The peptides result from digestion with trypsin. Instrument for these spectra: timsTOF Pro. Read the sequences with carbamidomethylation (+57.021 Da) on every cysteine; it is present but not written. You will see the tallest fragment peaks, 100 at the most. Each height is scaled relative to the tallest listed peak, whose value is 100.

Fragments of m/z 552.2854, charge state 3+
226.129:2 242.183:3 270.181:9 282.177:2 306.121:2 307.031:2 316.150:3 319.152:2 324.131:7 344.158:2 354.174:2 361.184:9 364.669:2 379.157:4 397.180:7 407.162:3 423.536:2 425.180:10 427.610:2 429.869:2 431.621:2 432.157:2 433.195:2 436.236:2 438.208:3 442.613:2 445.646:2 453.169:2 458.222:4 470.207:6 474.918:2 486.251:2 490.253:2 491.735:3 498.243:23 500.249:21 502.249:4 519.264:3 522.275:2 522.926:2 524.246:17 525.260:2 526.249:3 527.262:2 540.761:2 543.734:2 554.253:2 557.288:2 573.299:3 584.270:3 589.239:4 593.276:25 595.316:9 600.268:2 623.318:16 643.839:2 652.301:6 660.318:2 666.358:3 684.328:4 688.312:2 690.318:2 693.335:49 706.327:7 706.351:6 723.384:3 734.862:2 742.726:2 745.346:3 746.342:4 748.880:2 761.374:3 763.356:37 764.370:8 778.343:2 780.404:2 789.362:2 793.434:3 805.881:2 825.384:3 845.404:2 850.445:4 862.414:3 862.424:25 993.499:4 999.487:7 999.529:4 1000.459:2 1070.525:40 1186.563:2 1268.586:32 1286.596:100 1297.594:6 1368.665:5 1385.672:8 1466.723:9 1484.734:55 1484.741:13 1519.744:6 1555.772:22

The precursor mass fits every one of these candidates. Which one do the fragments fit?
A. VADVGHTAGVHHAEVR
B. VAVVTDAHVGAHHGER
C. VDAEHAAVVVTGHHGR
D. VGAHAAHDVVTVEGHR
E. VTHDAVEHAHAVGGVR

VAVVTDAHVGAHHGER, listed as B. Matching b and y ions: 2 for A, 16 for B, 2 for C, 4 for D and 3 for E.

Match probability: 99%
Explained peaks: 361.184 [y3], 498.243 [y4], 706.327 [y6], 763.356 [y7], 862.424 [y8], 999.487 [y9], 500.249 [y9^2], 1070.525 [y10], 593.276 [y11^2], 1286.596 [y12], 1385.672 [y13], 693.335 [y13^2], 1484.734 [y14], 1555.772 [y15], 519.264 [y15^3], 270.181 [b3], 793.434 [b8], 344.158 [y3-17], 745.346 [y7-18], 746.342 [y7-17], 845.404 [y8-17], 491.735 [y9-17^2], 527.262 [y10-17^2], 584.270 [y11-18^2], 1268.586 [y12-18], 1368.665 [y13-17], 684.328 [y13-18^2], 1466.723 [y14-18], 242.183 [a3], 316.150 [int. VTD], 324.131 [int. DAH], 425.180 [int. TDAH]